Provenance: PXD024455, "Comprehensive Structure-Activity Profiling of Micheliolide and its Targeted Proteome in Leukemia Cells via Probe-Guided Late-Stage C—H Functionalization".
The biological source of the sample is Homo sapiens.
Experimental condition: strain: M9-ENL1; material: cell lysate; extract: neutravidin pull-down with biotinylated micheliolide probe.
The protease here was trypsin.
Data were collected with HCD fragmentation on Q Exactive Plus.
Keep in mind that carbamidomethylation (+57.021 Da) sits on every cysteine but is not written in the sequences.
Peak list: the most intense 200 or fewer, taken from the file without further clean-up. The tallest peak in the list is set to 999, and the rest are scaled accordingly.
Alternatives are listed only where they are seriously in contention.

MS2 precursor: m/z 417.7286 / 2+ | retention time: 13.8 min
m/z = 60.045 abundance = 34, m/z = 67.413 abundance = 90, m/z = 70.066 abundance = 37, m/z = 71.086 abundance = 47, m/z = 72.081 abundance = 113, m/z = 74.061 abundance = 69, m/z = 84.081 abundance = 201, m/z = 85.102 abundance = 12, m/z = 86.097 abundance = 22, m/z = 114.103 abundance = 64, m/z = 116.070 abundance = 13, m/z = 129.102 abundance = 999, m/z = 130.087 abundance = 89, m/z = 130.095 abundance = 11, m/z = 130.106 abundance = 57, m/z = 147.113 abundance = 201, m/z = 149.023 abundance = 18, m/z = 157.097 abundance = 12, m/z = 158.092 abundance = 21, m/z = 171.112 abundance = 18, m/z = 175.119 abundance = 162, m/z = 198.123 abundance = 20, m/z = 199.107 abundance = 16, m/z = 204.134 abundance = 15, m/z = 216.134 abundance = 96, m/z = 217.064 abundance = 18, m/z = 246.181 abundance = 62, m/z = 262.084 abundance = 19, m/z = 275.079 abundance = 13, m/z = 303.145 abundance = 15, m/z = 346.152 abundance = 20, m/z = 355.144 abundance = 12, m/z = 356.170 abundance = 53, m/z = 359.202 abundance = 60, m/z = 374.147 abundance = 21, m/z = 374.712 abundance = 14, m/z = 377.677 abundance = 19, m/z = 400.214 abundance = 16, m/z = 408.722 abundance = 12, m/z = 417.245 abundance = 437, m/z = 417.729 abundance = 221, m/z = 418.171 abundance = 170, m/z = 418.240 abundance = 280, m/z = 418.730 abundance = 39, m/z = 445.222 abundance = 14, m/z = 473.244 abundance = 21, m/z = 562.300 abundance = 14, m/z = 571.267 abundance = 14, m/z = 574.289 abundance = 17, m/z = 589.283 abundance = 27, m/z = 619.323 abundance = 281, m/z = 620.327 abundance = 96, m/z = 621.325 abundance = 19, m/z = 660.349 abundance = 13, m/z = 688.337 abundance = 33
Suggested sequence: SKGCGVVK, firm, 99%
Modified residues: only the fixed ones; Formula: C34H63N11O11S; Monoisotopic mass: 833.4429 Da; Error: -0.3 ppm; Explained intensity: 59%; Organism: Homo sapiens
Labelled peaks: 147.11 is y1 | 246.18 is y2 | 562.30 is y5 | 619.32 is y6 | 216.13 is b2 | 688.34 is b7 | 129.10 is y1-H2O | 130.09 is y1-NH3 | 198.12 is b2-H2O | 199.11 is b2-NH3 | 571.27 is b6-H2O | 60.05 is a1 | 660.35 is a7 | 408.72 is precursor-H2O^2 | 417.73 is precursor^2 | 275.08 is internal GCG | 346.15 is internal KGC | 374.15 is internal GCGV | 72.08 is V immonium | 84.08 is K-NH3 immonium | 130.11 is y1-H2O isotope | 620.33 is y6 isotope | 621.33 is y6 2nd isotope